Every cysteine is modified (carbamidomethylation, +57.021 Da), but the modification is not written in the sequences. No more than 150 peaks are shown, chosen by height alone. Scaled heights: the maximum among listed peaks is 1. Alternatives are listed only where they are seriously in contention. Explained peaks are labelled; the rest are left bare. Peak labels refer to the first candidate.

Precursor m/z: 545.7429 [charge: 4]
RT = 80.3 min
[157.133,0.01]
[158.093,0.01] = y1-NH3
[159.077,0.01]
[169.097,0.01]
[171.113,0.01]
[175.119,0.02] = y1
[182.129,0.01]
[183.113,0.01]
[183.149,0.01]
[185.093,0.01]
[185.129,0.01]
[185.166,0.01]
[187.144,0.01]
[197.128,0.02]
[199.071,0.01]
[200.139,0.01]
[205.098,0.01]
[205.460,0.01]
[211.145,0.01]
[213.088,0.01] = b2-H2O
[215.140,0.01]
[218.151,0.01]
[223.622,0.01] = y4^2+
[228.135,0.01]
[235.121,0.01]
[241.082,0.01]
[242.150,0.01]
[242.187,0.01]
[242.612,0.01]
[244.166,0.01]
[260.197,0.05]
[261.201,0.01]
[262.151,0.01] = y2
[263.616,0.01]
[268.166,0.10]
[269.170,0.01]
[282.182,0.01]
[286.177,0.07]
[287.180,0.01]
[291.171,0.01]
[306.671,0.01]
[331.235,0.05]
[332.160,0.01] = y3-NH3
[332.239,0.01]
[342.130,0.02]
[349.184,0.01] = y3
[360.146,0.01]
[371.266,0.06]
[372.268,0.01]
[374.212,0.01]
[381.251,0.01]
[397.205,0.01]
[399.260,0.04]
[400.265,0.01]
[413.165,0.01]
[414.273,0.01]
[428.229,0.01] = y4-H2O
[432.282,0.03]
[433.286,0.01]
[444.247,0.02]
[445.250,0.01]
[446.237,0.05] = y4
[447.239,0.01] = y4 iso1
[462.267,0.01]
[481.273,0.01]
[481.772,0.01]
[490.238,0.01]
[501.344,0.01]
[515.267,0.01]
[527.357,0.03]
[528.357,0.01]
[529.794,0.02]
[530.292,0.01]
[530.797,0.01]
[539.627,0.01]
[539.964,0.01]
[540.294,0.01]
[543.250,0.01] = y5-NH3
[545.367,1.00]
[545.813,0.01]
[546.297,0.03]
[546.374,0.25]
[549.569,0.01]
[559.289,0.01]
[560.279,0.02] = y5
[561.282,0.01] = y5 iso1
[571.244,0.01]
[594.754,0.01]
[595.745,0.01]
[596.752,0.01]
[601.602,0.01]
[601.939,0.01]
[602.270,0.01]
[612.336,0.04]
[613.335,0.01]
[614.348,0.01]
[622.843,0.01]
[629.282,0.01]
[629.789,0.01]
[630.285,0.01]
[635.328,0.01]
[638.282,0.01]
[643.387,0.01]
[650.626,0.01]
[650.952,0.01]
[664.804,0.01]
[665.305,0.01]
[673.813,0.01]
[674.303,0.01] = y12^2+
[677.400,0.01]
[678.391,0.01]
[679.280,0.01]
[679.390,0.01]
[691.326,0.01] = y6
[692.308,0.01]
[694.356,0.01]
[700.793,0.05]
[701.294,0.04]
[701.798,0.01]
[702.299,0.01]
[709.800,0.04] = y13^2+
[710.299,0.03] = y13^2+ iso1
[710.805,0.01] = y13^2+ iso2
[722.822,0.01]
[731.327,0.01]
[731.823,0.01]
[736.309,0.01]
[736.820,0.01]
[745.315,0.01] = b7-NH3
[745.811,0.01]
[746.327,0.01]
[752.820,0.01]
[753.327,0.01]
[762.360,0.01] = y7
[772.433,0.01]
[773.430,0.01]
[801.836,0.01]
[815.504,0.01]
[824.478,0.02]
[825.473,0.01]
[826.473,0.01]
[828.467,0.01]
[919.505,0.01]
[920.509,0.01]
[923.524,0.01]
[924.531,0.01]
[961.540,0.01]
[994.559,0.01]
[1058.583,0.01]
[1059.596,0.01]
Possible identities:
* ETFGVNNAVYGIDAMNPSSR and a potassium ion in place of a proton (+37.956 Da), position not fixed by the fragments: possible, 40%
Observed mass: 2178.942 Da

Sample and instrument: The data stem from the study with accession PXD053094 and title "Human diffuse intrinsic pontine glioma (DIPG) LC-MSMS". The material is from Homo sapiens. The sample: material: anti-Flag immunoprecipitate from whole-cell lysate; extract: Flag affinity pull-down, SDS-PAGE gel bands. Enzyme: trypsin. Fragmentation: HCD; instrument: Q Exactive HF.